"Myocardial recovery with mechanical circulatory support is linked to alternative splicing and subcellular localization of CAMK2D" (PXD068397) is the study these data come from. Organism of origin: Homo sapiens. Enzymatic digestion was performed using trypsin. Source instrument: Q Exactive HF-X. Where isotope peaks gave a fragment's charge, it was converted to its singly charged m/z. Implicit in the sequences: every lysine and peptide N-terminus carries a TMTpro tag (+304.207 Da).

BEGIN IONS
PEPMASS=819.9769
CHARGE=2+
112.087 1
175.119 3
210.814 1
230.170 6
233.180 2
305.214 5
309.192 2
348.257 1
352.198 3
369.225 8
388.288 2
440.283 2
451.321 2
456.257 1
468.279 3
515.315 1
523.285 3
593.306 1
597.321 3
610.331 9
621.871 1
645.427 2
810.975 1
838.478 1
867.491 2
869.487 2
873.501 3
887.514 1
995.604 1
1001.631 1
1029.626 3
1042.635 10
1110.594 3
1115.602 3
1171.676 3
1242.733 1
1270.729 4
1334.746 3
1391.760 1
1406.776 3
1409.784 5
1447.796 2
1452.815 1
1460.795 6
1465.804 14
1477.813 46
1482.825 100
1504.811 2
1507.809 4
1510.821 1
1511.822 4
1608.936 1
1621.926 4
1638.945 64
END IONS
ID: YEKPGSPPR
Certainty: confident, 99%
Modifications: only the fixed ones
Molecular formula: C62[13C]14H121N15[15N]4O20
Precursor error: +0.4 ppm
Bond coverage: 6 of 8
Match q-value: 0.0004
Protein match: Fibronectin (FN1, P02751)
Order not shown by the fragments: P4-G5
Assignments: 112.09 -> imm. R-NH3 | 175.12 -> y1+ | 305.21 -> whole tag | 352.20 -> y3-NH3+ | 369.23 -> y3+ | 440.28 -> a1+ | 456.26 -> y4+ | 468.28 -> b1+ | 593.31 -> y6-NH3+ | 597.32 -> b2+ | 610.33 -> y6+ | 810.98 -> precursor-H2O++ | 1001.63 -> a3+ | 1029.63 -> b3+ | 1042.64 -> y7+ | 1171.68 -> y8+ | 1242.73 -> a6+ | 1270.73 -> b6+ | 1447.80 -> b8-NH3+ | 1638.95 -> precursor+